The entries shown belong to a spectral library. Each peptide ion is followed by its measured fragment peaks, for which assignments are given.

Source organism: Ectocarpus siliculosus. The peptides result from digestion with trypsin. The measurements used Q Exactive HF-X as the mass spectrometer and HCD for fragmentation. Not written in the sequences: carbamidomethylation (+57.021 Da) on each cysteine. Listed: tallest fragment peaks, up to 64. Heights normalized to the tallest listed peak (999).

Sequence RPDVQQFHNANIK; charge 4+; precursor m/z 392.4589
110.0718	177	imm. H
112.0872	64	imm. R-NH3
113.5872	64	?
116.1074	90	?
120.0812	999	imm. F
129.0662	49	?
129.1026	483	y1-H2O
130.0867	229	y1-NH3
136.0759	73	?
143.1182	75	?
147.1129	472	y1
149.0237	170	?
158.0924	102	?
175.1193	594	?
176.0202	70	?
183.1504	44	?
187.1084	55	?
187.1438	48	?
191.1178	125	?
204.1348	60	?
207.9927	64	?
215.5358	62	?
217.0979	64	?
219.1131	107	?
226.1558	88	?
235.1066	91	?
241.1868	63	?
241.6870	107	?
244.1659	522	?
253.1773	177	?
254.1602	153	b2
263.1021	52	?
278.1282	132	?
305.1594	52	?
308.1668	122	?
341.7365	71	?
342.2375	194	?
348.6936	91	y6^2
351.1749	62	b3-H2O
358.1885	111	?
369.1886	691	b3
375.2123	77	?
376.2021	102	?
422.2260	63	y7^2
445.2802	42	y4
454.3046	54	?
468.2564	126	b4
477.2518	69	?
477.7468	97	y8-NH3^2
478.2641	104	?
485.2842	121	?
513.7867	44	?
514.2934	44	?
533.2659	42	?
541.2868	41	?
541.7726	158	y9-NH3^2
559.3182	106	y5
570.3389	45	?
573.2685	41	?
586.3722	86	?
636.3083	42	?
696.3847	49	y6
720.3320	50	?
823.3566	42	?
Estimated probability: 99%

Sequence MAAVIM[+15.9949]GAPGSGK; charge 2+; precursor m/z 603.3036
84.0451	167	?
84.0814	264	imm. K-NH3
86.0971	999	imm. L/I
101.0715	195	?
102.0557	125	?
104.0535	200	imm. M
110.0718	476	?
115.0870	140	?
120.0812	626	?
129.1026	598	y1-H2O
130.0865	208	y1-NH3
131.0816	184	?
136.0760	481	?
143.1184	205	internal AV-CO
147.1130	404	y1
155.0818	89	internal PG
157.0973	88	?
159.0767	197	?
171.1132	137	internal AV
173.1291	92	?
175.0912	291	a2
175.1196	527	?
185.1648	130	?
186.1240	103	y2-H2O
187.1443	201	?
199.1808	100	?
201.1231	144	?
203.0850	558	b2
204.1352	150	y2
207.1133	111	?
215.1395	130	?
215.6578	153	?
219.0805	94	?
226.1187	166	internal GAP
227.1763	96	?
242.1505	133	internal AAV
244.1656	135	?
274.1222	924	b3
333.1887	265	?
345.1955	274	a4
373.1919	240	b4
410.7227	82	?
417.2132	193	y9^2
427.2298	114	y5-H2O
445.2413	889	y5
488.2875	99	?
559.2948	115	?
573.3015	329	y7
575.3304	126	?
586.2762	120	?
649.2883	110	?
656.3360	169	y8-CH4SO
680.2997	139	?
699.3099	150	?
720.3346	396	y8
769.4274	192	?
797.3652	141	?
816.3663	82	?
817.3624	144	?
833.4208	349	y9
847.8936	153	?
848.3838	155	?
872.3898	87	?
932.4792	105	?
Estimated probability: 99%